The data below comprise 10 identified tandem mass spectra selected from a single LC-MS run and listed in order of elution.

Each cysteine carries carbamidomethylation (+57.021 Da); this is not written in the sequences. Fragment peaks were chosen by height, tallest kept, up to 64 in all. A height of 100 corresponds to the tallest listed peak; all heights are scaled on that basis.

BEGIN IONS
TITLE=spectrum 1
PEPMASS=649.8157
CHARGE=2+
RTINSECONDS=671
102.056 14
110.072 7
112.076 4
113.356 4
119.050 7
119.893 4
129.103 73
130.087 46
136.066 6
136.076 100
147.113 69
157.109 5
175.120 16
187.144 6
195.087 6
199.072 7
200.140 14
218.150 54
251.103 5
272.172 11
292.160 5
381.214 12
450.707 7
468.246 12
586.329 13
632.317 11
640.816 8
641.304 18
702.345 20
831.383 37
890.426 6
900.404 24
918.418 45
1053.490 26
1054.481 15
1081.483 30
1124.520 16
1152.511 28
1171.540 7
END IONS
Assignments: 147.113 y1, 218.150 y2, 381.214 y3, 468.246 y4, 900.404 y8, 702.345 b6, 831.383 b7, 918.418 b8, 1081.483 b9, 1152.511 b10, 129.103 y1-H2O, 130.087 y1-NH3, 200.140 y2-H2O, 1124.520 y10-H2O, 890.426 a8, 1053.490 a9, 640.816 precursor-H2O^2+, 641.304 precursor-NH3^2+, 251.103 int(SY), 102.056 imm E, 136.076 imm Y
Best candidate: RLESSEESYAK
Est. probability: 99%
Error: +1.4 ppm | Precursor neutral mass: 1297.617 Da

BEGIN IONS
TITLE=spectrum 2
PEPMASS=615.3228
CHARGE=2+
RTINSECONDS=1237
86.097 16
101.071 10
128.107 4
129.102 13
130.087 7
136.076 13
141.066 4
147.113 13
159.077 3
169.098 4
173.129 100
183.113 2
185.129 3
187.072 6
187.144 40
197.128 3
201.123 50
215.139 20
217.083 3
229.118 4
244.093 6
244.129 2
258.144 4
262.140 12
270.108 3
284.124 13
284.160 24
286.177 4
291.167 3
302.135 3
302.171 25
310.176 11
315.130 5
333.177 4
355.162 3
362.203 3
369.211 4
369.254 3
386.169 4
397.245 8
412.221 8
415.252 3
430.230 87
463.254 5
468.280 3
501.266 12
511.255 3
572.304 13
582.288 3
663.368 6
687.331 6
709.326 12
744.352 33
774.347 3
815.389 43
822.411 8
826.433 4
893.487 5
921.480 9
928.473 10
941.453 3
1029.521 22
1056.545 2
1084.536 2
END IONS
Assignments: 147.113 y1, 262.140 y2, 333.177 y3, 430.230 y4, 501.266 y5, 572.304 y6, 687.331 y7, 744.352 y8, 815.389 y9, 928.473 y10, 1029.521 y11, 201.123 b2, 302.171 b3, 415.252 b4, 129.102 y1-H2O, 130.087 y1-NH3, 244.129 y2-H2O, 412.221 y4-H2O, 183.113 b2-H2O, 284.160 b3-H2O, 397.245 b4-H2O, 468.280 b5-H2O, 173.129 a2, 159.077 int(DA-CO), 169.098 int(AP), 185.129 int(LA), 187.072 int(DA), 187.144 int(TL-CO), 197.128 int(TL-H2O), 215.139 int(TL), 244.093 int(AGD), 284.124 int(PAD), 286.177 int(TLA), 315.130 int(AGDA), 355.162 int(DAAP), 86.097 imm L/I
Best candidate: TVTLAGDAAPADK
Est. probability: 99%
Error: +0.9 ppm | Precursor neutral mass: 1228.631 Da
Likely also present: RPEPNDLVYK, 2+, precursor 615.83. Ions: 310.176 y2, 709.326 b6, 822.411 b7, 921.480 b8, 1084.536 b9

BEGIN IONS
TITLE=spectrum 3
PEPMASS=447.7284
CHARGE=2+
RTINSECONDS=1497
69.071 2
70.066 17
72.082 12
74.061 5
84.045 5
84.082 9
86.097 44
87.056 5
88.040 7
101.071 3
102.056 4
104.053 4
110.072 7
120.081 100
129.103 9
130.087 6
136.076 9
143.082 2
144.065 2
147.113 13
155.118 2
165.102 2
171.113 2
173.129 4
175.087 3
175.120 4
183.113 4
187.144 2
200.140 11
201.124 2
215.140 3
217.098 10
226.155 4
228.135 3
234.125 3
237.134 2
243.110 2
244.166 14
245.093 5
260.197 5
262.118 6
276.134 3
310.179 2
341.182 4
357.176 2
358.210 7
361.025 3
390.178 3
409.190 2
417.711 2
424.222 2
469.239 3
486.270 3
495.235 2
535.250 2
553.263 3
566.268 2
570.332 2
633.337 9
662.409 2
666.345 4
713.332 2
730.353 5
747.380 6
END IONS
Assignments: 147.113 y1, 244.166 y2, 358.210 y3, 486.270 y4, 633.337 y5, 747.380 y6, 262.118 b2, 409.190 b3, 129.103 y1-H2O, 130.087 y1-NH3, 226.155 y2-H2O, 341.182 y3-NH3, 469.239 y4-NH3, 730.353 y6-NH3, 245.093 b2-NH3, 234.125 a2, 243.110 int(QN), 276.134 int(FQ), 390.178 int(NFQ), 70.066 imm P, 84.045 imm Q-NH3, 84.082 imm K-NH3, 87.056 imm N, 101.071 imm Q, 120.081 imm F
Best candidate: FNFQNPK
Est. probability: 99%
Error: +3.0 ppm | Precursor neutral mass: 893.442 Da

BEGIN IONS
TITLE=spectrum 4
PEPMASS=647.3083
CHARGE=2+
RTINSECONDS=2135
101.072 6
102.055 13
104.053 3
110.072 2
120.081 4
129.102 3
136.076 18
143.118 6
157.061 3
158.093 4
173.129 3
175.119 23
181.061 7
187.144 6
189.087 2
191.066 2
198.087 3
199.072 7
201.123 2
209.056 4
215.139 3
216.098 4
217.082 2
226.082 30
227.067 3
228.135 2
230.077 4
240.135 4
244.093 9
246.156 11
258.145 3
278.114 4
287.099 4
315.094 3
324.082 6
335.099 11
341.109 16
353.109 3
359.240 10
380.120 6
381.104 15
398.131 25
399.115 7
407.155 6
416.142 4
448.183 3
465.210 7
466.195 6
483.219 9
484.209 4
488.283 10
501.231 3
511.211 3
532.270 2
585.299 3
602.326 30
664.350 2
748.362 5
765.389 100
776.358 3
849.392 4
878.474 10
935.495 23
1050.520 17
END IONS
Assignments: 175.119 y1, 246.156 y2, 359.240 y3, 488.283 y4, 602.326 y5, 765.389 y6, 878.474 y7, 935.495 y8, 1050.520 y9, 244.093 b2, 416.142 b4, 158.093 y1-NH3, 585.299 y5-NH3, 748.362 y6-NH3, 226.082 b2-H2O, 227.067 b2-NH3, 341.109 b3-H2O, 398.131 b4-H2O, 399.115 b4-NH3, 511.211 b5-H2O, 102.055 a1, 216.098 a2, 230.077 int(ND), 278.114 int(YN), 287.099 int(NDG), 407.155 int(YNE), 136.076 imm Y
Best candidate: ENDGIYNEIAR
Est. probability: 99%
Error: +1.8 ppm | Precursor neutral mass: 1292.602 Da

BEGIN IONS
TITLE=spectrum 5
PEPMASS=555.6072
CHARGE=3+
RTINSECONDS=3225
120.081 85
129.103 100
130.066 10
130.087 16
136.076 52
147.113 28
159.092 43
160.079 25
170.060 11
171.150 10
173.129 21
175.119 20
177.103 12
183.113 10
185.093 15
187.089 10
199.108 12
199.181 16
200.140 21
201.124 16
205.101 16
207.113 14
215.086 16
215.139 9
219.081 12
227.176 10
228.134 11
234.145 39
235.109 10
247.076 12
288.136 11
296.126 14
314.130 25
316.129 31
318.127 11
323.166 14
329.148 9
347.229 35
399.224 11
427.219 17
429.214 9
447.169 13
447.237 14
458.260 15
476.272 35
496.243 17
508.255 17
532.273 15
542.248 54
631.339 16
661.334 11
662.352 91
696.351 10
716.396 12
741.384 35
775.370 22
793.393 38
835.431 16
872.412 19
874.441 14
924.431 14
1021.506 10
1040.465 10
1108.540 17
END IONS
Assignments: 147.113 y1, 234.145 y2, 347.229 y3, 476.272 y4, 662.352 y5, 793.393 y6, 924.431 y7, 200.140 b2, 741.384 b7, 872.412 b8, 129.103 y1-H2O, 130.087 y1-NH3, 458.260 y4-H2O, 323.166 y5-NH3^2+, 183.113 b2-NH3, 496.243 b5-NH3, 427.219 int(PSEI), 429.214 int(WEL), 447.169 int(MWE), 542.248 int(PSEID), 159.092 imm W
Best candidate: AKPSEIDMMWELSK
Est. probability: 99%
Error: +2.9 ppm | Precursor neutral mass: 1663.800 Da
Likely also present: MTVVQSFVNDVHYK, 3+, precursor 556.28. Ions: 447.237 y3, 661.334 y5, 775.370 y6, 874.441 y7, 1021.506 y8, 1108.540 y9

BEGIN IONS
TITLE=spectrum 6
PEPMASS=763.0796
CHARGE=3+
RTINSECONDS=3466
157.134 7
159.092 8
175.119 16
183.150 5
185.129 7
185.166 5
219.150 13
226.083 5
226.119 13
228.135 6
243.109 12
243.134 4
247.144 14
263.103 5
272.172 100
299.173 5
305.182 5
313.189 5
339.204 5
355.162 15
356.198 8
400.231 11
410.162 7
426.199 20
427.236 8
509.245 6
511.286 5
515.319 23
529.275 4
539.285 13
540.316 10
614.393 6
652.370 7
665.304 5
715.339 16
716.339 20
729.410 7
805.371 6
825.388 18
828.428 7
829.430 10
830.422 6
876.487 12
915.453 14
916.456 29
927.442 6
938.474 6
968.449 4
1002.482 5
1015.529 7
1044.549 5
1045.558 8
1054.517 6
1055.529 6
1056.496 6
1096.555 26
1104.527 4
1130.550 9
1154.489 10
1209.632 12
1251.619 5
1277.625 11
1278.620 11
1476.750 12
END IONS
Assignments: 175.119 y1, 272.172 y2, 1096.555 y9, 1209.632 y10, 185.129 b2, 313.189 b3, 540.316 b5, 157.134 a2, 339.204 int(LPQ), 355.162 int(PQE), 426.199 int(PQEA), 539.285 int(PQEAI), 652.370 int(PQEAIL)
Best candidate: ALQNLPQEAILPLQYHADPR
Est. probability: 90%
Error: +2.1 ppm | Precursor neutral mass: 2286.217 Da
Likely also present: VFFDVSIGEEPAGR, 2+, precursor 761.88. Ions: 247.144 b2, 400.231 y4, 529.275 y5, 715.339 y7, 828.428 y8, 915.453 y9

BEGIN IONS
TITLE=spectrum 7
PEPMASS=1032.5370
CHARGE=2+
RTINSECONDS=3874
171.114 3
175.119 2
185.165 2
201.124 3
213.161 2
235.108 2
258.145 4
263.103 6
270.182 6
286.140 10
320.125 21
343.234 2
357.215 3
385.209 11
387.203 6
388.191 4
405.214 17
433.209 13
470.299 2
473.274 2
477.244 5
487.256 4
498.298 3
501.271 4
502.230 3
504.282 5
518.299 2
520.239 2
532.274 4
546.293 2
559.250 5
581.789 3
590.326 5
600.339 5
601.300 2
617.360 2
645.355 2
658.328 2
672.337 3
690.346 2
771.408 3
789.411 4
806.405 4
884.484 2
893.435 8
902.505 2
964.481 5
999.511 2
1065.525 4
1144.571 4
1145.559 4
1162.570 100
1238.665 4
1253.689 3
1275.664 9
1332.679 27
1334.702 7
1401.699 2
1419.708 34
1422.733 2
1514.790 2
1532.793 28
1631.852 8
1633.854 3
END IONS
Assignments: 175.119 y1, 477.244 y4, 590.326 y5, 806.405 y7, 893.435 y8, 964.481 y9, 1065.525 y10, 1162.570 y11, 581.789 y11^2+, 1275.664 y12, 1332.679 y13, 1419.708 y14, 1532.793 y15, 1631.852 y16, 263.103 b2, 320.125 b3, 433.209 b4, 532.274 b5, 645.355 b6, 789.411 b8, 902.505 b9, 1144.571 y11-H2O, 1145.559 y11-NH3, 658.328 y13-NH3^2+, 1401.699 y14-H2O, 1514.790 y15-H2O, 771.408 b8-H2O, 884.484 b9-H2O, 235.108 a2, 405.214 a4, 504.282 a5, 171.114 int(GL), 185.165 int(LV-CO), 201.124 int(LS), 213.161 int(LV), 258.145 int(LSG), 270.182 int(GLV), 286.140 int(DGL), 357.215 int(VLSG), 385.209 int(DGLV)
Best candidate: FDGLVLSGLPTASSELSQSR
Est. probability: 99%
Error: +2.9 ppm | Precursor neutral mass: 2063.059 Da

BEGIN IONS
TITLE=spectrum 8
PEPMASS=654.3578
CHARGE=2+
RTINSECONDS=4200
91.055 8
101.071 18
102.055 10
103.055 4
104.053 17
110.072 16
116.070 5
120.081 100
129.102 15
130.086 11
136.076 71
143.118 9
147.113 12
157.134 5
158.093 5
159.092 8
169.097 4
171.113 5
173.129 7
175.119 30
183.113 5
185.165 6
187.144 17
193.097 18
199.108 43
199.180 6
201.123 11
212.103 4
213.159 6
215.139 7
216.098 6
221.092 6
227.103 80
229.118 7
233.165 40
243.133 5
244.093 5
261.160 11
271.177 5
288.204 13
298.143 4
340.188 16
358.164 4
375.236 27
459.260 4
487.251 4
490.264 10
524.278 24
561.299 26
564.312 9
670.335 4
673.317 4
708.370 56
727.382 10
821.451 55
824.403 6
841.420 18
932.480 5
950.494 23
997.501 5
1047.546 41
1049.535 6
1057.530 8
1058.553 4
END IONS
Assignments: 175.119 y1, 288.204 y2, 375.236 y3, 490.264 y4, 561.299 y5, 708.370 y6, 821.451 y7, 950.494 y8, 1047.546 y9, 524.278 y9^2+, 261.160 b2, 487.251 b4, 158.093 y1-NH3, 271.177 y2-NH3, 932.480 y8-H2O, 233.165 a2, 459.260 a4, 173.129 int(SL-CO), 183.113 int(SL-H2O), 199.108 int(PE-CO), 201.123 int(SL), 215.139 int(EI-CO), 227.103 int(PE), 243.133 int(EI), 340.188 int(LPE), 673.317 int(PEIFAD), 102.055 imm E, 120.081 imm F
Best candidate: FLPEIFADSLR
Est. probability: 99%
Error: +6.8 ppm | Precursor neutral mass: 1306.701 Da

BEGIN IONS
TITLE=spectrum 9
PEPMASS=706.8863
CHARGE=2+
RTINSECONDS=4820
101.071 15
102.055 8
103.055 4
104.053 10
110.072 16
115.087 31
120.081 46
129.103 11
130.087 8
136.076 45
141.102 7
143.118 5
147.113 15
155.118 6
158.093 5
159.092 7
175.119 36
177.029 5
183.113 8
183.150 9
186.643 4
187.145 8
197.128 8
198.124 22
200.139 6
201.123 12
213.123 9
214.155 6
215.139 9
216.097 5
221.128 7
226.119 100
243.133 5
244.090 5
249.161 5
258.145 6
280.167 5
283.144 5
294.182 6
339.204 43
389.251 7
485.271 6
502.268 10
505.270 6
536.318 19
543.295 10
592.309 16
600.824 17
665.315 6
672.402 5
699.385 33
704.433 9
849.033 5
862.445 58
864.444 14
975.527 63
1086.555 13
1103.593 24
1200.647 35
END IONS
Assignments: 175.119 y1, 389.251 y3, 536.318 y4, 699.385 y5, 862.445 y6, 975.527 y7, 1103.593 y8, 1200.647 y9, 600.824 y9^2+, 213.123 b2, 158.093 y1-NH3, 1086.555 y8-NH3, 543.295 y8-H2O^2+, 592.309 y9-NH3^2+, 187.145 int(TI-CO), 197.128 int(VP), 198.124 int(PQ-CO), 215.139 int(TI), 226.119 int(PQ), 339.204 int(PQL), 502.268 int(PQLY), 101.071 imm Q, 120.081 imm F, 136.076 imm Y
Best candidate: [Acetyl]-AVPQLYYFTIR
Est. probability: 99%
Error: +5.7 ppm | Precursor neutral mass: 1411.758 Da

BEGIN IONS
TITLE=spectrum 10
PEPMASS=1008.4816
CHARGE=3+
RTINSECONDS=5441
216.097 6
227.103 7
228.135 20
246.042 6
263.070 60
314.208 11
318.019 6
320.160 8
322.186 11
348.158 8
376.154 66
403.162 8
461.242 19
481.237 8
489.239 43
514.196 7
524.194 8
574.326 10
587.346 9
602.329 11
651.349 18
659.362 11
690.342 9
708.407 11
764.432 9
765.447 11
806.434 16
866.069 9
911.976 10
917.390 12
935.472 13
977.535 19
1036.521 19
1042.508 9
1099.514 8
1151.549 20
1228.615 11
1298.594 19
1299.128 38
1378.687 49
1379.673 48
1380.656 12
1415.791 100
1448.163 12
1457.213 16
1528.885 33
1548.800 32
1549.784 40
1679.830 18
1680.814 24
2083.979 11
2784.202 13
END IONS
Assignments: 322.186 y2, 659.362 y5, 806.434 y6, 935.472 y7, 1036.521 y8, 1151.549 y9, 1378.687 y12, 1548.800 y14, 1679.830 y15, 1099.514 y19^2+, 1298.594 y22^2+, 314.208 b3, 228.135 int(GIG), 514.196 int(PDWD)
Best candidate: SIINPDWDFQQMGIGGLDTEFSHIFR
Est. probability: 90%
Error: -1.8 ppm | Precursor neutral mass: 3022.423 Da

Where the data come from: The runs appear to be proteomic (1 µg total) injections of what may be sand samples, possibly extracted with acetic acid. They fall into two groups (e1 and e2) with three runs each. Digestion protease: trypsin. For these spectra the fragmentation method was HCD.